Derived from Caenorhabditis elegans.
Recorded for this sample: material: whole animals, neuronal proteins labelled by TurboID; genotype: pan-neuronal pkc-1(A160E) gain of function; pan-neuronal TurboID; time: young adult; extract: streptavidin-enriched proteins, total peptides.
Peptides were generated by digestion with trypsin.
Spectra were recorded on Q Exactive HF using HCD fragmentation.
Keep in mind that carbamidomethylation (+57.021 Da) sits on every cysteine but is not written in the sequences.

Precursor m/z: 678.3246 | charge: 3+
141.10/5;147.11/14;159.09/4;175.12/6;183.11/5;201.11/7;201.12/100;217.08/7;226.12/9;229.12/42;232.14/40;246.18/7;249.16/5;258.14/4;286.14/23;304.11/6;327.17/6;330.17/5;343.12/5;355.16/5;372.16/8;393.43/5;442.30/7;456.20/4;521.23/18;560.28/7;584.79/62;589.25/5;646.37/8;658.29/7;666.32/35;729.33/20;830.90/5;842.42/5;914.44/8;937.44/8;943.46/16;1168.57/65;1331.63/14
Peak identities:
- a2, 201.12
- y11, 1168.57
- y11 2+, 584.79
- b2, 229.12
- y2, 232.14
- y12 2+, 666.32
- b3, 286.14
- y7, 729.33
- y5, 521.23
- y9, 943.46
- y12, 1331.63
- internal PQ, 226.12
- y6, 658.29
- internal SE, 217.08
- internal SSE, 304.11
- y1, 175.12
- internal PQT, 327.17
- y15 2+, 830.90
- y8, 842.42
- internal SEI, 330.17
- b4-H2O, 355.16
- b6, 589.25
- a3, 258.14
First choice: DLGSSEIYPQTLAHSSN(+0.98)GR [high]
PTMs: deamidation on N17
Calculated mass: 2031.9498 Da
Precursor mass error: +1.1 ppm
Explained intensity: 82%
Bonds covered: 13 of 18
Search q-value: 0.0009
Protein match: Probable coatomer subunit beta' (copb-2, Q20168)
Residues: 350-368
Measured neutral mass: 2031.952 Da
Residues the ladder does not order: D1-L2, S5-E6, P9-Q10, S15-N17